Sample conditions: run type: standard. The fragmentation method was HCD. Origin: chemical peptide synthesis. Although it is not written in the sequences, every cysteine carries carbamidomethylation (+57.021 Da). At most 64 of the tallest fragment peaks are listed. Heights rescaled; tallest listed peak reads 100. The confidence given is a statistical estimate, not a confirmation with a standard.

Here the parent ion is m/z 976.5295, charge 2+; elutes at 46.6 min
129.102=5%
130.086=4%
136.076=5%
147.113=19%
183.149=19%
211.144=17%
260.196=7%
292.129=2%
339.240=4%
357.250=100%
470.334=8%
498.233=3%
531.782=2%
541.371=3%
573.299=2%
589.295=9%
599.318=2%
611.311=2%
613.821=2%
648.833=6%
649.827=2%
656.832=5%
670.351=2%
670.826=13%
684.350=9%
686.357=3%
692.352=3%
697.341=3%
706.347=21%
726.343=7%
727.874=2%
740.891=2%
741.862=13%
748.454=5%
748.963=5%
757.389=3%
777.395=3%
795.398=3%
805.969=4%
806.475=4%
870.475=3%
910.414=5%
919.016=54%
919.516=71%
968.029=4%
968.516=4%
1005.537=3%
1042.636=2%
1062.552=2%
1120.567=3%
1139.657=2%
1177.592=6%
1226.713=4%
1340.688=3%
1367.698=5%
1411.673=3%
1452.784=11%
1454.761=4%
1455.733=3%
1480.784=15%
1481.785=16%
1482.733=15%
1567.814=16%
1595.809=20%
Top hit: DPEDRIPSPLGYAAIPIK
Match confidence: 0.99
Modifications: none
Molecular formula: C89H142N22O27
Intensity explained: 79%
Observed mass: 1951.044 Da
Order not shown by the fragments: R5-I6, P7-S8, P9-L10
Fragment ions:
- 147.113: y1
- 260.196: y2
- 357.250: y3
- 470.334: y4
- 541.371: y5
- 1042.636: y10
- 1226.713: y12
- 748.454: y14^2
- 805.969: y15^2
- 870.475: y16^2
- 919.016: y17^2
- 726.343: b6
- 910.414: b8
- 1120.567: b10
- 1177.592: b11
- 589.295: b11^2
- 670.826: b12^2
- 1411.673: b13
- 706.347: b13^2
- 1482.733: b14
- 741.862: b14^2
- 1595.809: b15
- 129.102: y1-H2O
- 130.086: y1-NH3
- 339.240: y3-H2O
- 697.341: b13-H2O^2
- 1567.814: a15
- 968.029: prec-NH3^2
- 183.149: internal IP-CO
- 211.144: internal IP
- 292.129: internal GYA
- 498.233: internal PEDR
- 611.311: internal PEDRI
- 136.076: imm Y
- 806.475: y15^2 13C
- 919.516: y17^2 13C